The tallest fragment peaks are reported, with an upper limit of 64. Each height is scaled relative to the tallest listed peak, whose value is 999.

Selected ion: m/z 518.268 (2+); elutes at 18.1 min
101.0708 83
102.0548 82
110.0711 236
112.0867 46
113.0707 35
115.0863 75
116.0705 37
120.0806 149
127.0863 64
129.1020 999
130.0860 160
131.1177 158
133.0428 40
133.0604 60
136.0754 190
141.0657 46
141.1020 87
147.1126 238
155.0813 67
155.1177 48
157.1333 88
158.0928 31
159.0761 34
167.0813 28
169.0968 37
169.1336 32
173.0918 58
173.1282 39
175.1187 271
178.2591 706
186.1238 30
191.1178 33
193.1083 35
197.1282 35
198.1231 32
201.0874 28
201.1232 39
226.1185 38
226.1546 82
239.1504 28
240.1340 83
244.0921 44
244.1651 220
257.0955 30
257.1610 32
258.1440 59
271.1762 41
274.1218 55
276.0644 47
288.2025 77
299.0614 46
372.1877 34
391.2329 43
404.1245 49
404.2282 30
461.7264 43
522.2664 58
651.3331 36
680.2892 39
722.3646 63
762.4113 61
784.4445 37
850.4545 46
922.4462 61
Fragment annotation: 147.1126: y1; 244.1651: y2; 391.2329: y3; 762.4113: y6; 922.4462: y7; 461.7264: y7 2+; 274.1218: b2; 129.1020: y1-H2O; 130.0860: y1-NH3; 226.1546: y2-H2O; 101.0708: Imm-Q; 120.0806: Imm-F; 133.0428: Imm-C(cam)
Ranked matches:
1. LC(cam)DQKFPK (confidence 0.99)
PTMs: carbamidomethylation on C2
Chemical formula: C46H74N12O13S
Calculated monoisotopic mass: 1034.5219 Da
Share of listed intensity explained: 38%
Backbone bonds with an ion: 5 of 7
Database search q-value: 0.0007
From protein: Suppressor of SWI4 1 homolog (PPAN, Q9NQ55)
Protein positions: 431-438
Organism: Homo sapiens
Observed mass: 1034.521 Da

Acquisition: Sample: Homo sapiens. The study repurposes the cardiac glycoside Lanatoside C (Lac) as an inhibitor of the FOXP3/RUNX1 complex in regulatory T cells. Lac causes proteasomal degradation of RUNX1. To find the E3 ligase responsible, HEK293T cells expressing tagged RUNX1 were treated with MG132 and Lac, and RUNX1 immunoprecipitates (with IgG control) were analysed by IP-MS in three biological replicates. Experimental condition: strain: HEK293T expressing RUNX1-Clu-Myc; genotype: overexpression of RUNX1-Clu-Myc; treatment: MG132 then Lanatoside C; dose: MG132 5 µM; time: MG132 1 h, then Lanatoside C 6 h. Digestion of the proteins employed trypsin. Instrument: Orbitrap Fusion Lumos, HCD.